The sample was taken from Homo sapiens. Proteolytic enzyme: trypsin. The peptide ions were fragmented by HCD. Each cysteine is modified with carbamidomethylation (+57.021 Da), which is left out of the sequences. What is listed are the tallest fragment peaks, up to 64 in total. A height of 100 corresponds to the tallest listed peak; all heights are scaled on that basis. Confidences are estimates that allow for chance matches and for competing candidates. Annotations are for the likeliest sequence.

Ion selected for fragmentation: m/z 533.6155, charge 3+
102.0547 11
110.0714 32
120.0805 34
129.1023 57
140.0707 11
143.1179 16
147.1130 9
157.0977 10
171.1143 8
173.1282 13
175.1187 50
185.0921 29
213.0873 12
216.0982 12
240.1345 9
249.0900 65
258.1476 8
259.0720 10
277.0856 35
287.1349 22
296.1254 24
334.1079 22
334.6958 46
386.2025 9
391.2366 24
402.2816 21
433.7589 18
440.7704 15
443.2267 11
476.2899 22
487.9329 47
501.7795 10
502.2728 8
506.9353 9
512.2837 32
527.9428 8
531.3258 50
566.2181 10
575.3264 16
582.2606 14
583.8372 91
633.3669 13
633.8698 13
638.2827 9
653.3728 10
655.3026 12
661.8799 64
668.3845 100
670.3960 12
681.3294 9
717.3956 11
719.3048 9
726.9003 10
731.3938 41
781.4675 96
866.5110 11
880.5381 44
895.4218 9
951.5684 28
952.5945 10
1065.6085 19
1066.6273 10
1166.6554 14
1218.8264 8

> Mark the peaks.
102.0547 imm(E), 110.0714 imm(H), 129.1023 internal GV-CO, 143.1179 internal AV-CO, 157.0977 internal GV, 171.1143 internal AV, 175.1187 y1+, 213.0873 b2-CH4SO+, 216.0982 internal TN, 249.0900 a2+, 259.0720 b2-H2O+, 277.0856 b2+, 287.1349 internal TNA, 334.1079 b3+, 334.6958 y5++, 386.2025 internal VTNA, 391.2366 y6++, 402.2816 y3+, 440.7704 y7++, 476.2899 y8++, 512.2837 prec-CH4SO+++, 527.9428 prec-NH3+++, 531.3258 y4+, 575.3264 y10-NH3++, 583.8372 y10++, 633.3669 y11++, 633.8698 y11++ isotope, 653.3728 y12-NH3++, 655.3026 b7-CH4SO+, 661.8799 y12++, 668.3845 y5+, 717.3956 y13-H2O++, 719.3048 b7+, 781.4675 y6+, 880.5381 y7+, 951.5684 y8+, 1065.6085 y9+, 1166.6554 y10+

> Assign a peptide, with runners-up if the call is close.
M[+15.9949]EGVTNAVLHEVKR - near certain, 99%